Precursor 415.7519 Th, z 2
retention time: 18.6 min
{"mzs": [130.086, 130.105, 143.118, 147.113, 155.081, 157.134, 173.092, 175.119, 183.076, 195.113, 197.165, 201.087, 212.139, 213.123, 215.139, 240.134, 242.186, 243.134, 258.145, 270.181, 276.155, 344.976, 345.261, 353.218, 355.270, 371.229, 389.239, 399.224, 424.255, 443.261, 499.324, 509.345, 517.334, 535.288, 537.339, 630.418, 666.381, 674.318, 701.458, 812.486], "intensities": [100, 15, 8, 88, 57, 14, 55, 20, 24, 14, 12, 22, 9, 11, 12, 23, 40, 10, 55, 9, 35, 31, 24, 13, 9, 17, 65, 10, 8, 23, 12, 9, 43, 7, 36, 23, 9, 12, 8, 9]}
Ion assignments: 147.113 [y1+ +K] | 276.155 [y2+ +E] | 389.239 [y3+ +L] | 517.334 [y4+ +K] | 630.418 [y5+ +L] | 701.458 [y6+ +A] | 201.087 [b2+ +EA] | 130.086 [y1-NH3+] | 258.145 [y2-H2O+] | 371.229 [y3-H2O+] | 499.324 [y4-H2O+] | 183.076 [b2-H2O+] | 424.255 [b4-H2O+] | 213.123 [b4-NH3++] | 537.339 [b5-H2O+] | 666.381 [b6-H2O+] | 173.092 [a2+] | 215.139 [internal-LE-CO] | 242.186 [internal-LK] | 243.134 [internal-LE] | 355.270 [internal-LKL]
Top candidate: EALKLEK
Confidence: 0.99
Modifications: none | Precursor mass error: -2.0 ppm | Share of listed intensity explained: 68% | Backbone bonds with an ion: 6 of 6 | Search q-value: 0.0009 | Protein's organism: Equus caballus | Neutral mass: 829.489 Da | Residues whose order the peaks leave open: none

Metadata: Species sampled: Equus caballus. The sample: material: synovial fluid; health: healthy; collection: post mortem, abattoir; extract: ProteoMiner low-abundance protein enrichment, on-bead tryptic digest. Proteins were proteolysed with trypsin. MS used: Q Exactive.